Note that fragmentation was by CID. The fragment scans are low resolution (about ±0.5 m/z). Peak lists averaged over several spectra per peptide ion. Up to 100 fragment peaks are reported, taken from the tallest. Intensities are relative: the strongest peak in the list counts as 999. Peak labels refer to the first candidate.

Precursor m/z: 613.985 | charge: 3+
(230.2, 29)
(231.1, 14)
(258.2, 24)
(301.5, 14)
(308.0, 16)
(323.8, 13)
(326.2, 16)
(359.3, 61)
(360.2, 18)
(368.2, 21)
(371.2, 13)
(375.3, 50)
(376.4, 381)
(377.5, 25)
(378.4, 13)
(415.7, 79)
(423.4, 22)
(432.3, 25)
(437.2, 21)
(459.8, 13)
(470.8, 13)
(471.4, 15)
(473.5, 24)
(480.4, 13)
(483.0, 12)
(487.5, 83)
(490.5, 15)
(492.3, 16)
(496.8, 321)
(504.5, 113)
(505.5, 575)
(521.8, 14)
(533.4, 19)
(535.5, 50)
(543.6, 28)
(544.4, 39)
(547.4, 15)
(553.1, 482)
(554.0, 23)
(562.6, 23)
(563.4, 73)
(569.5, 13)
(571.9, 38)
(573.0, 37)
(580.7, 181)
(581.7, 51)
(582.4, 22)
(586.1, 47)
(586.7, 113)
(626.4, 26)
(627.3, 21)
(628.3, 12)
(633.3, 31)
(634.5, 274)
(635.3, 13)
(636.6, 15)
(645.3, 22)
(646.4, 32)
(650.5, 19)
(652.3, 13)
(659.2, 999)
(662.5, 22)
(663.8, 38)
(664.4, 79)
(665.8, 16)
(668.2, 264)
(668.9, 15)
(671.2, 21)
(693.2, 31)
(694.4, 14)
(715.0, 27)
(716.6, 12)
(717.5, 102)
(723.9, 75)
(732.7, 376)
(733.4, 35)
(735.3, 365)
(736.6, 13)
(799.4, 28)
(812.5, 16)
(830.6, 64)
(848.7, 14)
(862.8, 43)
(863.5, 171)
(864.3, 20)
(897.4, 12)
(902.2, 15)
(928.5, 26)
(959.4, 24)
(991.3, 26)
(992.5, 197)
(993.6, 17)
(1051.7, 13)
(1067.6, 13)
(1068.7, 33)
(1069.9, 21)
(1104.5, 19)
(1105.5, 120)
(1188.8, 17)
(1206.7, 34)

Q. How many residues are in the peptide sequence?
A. Peptide length = 12 residues.

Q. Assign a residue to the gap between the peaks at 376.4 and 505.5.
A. The residue matching the gap of 129.1 is glutamate (E), residue mass 129.0.

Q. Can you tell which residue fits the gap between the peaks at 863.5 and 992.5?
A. A difference of 129.0 is observed; it matches glutamate (E), residue mass 129.0.

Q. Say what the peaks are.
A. 376.4 y1; 432.3 b6++; 487.5 y2-H2O or b7-H2O++; 496.8 b7++; 505.5 y2; 553.1 y7++ or b8++; 563.4 b3; 634.5 y3; 635.3 y3 M+1; 646.4 b4-H2O; 659.2 b10-H2O++; 664.4 b4; 668.2 b10++; 717.5 y4-H2O or b5-H2O; 732.7 y11++; 735.3 y4 or b5; 830.6 y5-H2O; 863.5 b6; 864.3 b6 M+1; 992.5 b7; 993.6 b7 M+1; 1105.5 b8 or y7; 1206.7 b9

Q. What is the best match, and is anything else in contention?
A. {"[TMT6plex]-M[Oxidation]DATAQELTEEK[TMT6plex]": "very high"}

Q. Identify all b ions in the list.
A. b3, b4, b6, b7, b9 and b10.